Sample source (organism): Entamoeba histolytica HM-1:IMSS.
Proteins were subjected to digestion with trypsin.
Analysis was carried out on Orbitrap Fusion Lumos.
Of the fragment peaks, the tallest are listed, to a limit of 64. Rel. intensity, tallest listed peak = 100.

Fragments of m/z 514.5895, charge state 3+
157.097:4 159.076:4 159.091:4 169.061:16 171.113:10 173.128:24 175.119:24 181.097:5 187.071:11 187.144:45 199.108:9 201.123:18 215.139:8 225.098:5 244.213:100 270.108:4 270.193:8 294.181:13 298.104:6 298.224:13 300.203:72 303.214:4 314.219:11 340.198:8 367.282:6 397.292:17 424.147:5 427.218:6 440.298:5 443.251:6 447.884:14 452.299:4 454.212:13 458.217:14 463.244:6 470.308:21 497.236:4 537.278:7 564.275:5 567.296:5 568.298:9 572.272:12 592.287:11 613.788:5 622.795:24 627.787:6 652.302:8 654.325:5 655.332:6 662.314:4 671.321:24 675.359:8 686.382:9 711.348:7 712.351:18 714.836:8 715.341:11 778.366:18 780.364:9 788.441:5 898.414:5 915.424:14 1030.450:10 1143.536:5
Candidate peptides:
1. ISPTLDHWEC[Carbamidomethyl]KR, probability 0.99
Precursor mass error: +0.7 ppm; Matched intensity: 33%; Backbone bonds with an ion: 11 of 11; Species: Entamoeba histolytica; Measured neutral mass: 1540.747 Da; Order not fixed by the main ion series: none
Assigned peaks: imm. W (159.091), a2 (173.128), y1 (175.119), b2 (201.123), y2 (303.214), internal-PTLD (427.218), y10^3 (447.884), y6^2 (458.217), y3 (463.244), internal-PTLDH (564.275), y8^2 (572.272), y4 (592.287), y9-H2O^2 (613.788), y9^2 (622.795), y10-H2O^2 (662.314), y10^2 (671.321), y11^2 (714.836), y11^2 iso1 (715.341), y5 (778.366), y6 (915.424), y7 (1030.450), y8 (1143.536)
Probable second peptide in the scan: EGEGSLC[Carbamidomethyl]FK/2 at m/z 513.73, with b2 (187.071), y2 (294.181), y3 (454.212), y4 (567.296), y5 (654.325), y6 (711.348)